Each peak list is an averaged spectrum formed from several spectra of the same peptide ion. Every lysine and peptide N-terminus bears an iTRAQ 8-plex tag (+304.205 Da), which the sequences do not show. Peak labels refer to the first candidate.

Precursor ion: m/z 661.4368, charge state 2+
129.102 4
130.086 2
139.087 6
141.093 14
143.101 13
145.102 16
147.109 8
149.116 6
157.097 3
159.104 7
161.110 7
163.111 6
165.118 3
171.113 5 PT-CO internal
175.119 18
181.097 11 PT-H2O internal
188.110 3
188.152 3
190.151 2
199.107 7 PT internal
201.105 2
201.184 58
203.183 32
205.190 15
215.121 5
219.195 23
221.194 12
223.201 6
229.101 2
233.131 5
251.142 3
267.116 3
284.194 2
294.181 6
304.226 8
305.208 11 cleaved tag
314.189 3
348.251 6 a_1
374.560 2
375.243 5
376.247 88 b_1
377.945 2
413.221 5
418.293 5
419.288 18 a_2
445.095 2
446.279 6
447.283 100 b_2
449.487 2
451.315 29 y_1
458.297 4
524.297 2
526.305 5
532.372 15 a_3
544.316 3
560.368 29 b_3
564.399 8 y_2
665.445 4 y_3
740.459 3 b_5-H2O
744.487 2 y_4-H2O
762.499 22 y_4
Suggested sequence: AAIPTIK
Chance of being right: 99%
Calculated monoisotopic mass: 1320.8590 Da
Cleavages seen: 6 of 6
Order taken from the database: none

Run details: The sample analysed here came from Arabidopsis thaliana. Dissociation method: HCD.